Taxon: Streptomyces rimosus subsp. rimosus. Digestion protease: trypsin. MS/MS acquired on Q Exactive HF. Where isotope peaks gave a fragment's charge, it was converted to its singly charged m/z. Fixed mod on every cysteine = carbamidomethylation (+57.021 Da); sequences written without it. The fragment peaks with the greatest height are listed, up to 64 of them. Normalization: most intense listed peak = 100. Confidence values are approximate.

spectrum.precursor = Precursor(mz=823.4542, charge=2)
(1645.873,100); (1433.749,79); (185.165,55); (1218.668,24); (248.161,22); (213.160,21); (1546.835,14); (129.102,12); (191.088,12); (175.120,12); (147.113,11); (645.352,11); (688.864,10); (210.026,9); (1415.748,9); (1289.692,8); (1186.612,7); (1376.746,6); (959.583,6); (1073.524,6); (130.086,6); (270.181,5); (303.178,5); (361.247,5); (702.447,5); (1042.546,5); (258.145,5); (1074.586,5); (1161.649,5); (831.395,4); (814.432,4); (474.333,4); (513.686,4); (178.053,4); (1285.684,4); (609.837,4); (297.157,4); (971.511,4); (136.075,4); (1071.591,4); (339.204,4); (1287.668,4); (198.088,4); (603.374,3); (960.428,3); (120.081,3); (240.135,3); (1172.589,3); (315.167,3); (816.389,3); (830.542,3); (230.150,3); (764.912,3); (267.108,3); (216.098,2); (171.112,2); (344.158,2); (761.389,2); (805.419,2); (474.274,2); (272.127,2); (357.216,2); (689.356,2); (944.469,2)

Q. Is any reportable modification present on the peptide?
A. Nope.

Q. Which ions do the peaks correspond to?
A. 129.10 [y1-H2O] | 130.09 [y1-NH3] | 147.11 [y1] | 171.11 [IG internal] | 185.17 [a2] | 198.09 [GSA-H2O internal] | 213.16 [b2] | 216.10 [GSA internal] | 230.15 [y2-H2O] | 240.14 [EK-H2O internal] | 248.16 [y2] | 258.15 [EK internal] | 270.18 [b3] | 339.20 [b4-H2O] | 357.22 [b4] | 361.25 [y3] | 474.33 [y4] | 603.37 [y5] | 609.84 [y11(2+)] | 645.35 [y12(2+)] | 688.86 [y13(2+)] | 702.45 [y6] | 764.91 [y15-H2O(2+)] | 816.39 [b9] | 830.54 [y7] | 944.47 [b10] | 959.58 [y8] | 1074.59 [y9] | 1161.65 [y10] | 1172.59 [b12] | 1218.67 [y11] | 1285.68 [b13] | 1289.69 [y12] | 1376.75 [y13] | 1415.75 [y14-H2O] | 1433.75 [y14] | 1546.84 [y15]

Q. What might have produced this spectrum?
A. VIGSAGSDEKVELLTK, 99%